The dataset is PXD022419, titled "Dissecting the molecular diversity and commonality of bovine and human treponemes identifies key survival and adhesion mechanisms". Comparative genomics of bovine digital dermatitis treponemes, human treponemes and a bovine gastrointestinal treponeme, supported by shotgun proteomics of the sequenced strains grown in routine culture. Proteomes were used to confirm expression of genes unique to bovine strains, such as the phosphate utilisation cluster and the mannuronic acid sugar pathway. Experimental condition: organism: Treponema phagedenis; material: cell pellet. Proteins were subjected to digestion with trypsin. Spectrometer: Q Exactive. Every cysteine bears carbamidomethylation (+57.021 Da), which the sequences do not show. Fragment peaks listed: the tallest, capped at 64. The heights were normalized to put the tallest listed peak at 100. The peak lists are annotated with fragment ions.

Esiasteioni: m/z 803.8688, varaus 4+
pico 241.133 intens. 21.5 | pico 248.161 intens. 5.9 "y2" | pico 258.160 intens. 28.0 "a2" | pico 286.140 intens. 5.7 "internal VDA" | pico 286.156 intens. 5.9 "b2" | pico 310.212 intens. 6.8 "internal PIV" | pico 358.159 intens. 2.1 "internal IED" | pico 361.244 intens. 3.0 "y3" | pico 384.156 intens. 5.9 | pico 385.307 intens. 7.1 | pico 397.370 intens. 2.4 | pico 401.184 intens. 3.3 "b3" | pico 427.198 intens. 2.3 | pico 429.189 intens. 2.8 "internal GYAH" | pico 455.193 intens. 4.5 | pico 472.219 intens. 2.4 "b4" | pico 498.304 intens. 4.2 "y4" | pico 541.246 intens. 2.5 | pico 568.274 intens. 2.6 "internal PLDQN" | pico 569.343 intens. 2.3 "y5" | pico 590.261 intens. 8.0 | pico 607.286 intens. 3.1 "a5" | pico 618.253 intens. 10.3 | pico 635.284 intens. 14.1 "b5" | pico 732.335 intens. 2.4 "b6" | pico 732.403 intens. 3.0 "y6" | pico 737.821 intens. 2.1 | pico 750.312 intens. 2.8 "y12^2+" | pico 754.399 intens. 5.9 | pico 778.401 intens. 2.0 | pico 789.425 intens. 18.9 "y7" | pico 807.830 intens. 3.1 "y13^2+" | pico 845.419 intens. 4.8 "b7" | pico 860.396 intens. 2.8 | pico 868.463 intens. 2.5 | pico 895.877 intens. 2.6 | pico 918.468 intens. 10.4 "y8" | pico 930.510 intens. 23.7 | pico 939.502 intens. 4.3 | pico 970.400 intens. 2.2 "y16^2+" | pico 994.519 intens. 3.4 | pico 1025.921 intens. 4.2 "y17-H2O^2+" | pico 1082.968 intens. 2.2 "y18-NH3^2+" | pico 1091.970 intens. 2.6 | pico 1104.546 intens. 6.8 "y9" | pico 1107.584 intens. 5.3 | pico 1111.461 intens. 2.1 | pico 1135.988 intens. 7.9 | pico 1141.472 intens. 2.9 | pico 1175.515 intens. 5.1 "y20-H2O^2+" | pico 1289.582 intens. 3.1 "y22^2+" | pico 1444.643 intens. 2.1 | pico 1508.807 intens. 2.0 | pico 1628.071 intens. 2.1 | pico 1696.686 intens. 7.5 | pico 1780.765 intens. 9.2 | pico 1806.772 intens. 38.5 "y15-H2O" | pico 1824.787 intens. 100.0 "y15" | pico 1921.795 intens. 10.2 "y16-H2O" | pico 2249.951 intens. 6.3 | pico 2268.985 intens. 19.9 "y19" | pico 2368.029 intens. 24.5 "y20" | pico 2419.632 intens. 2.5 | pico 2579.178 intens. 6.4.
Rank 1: WVDAYPIVSIEDPLDQNDWEGYAHITK with a calcium ion in place of two protons (+37.947 Da) (unlocalised) - very likely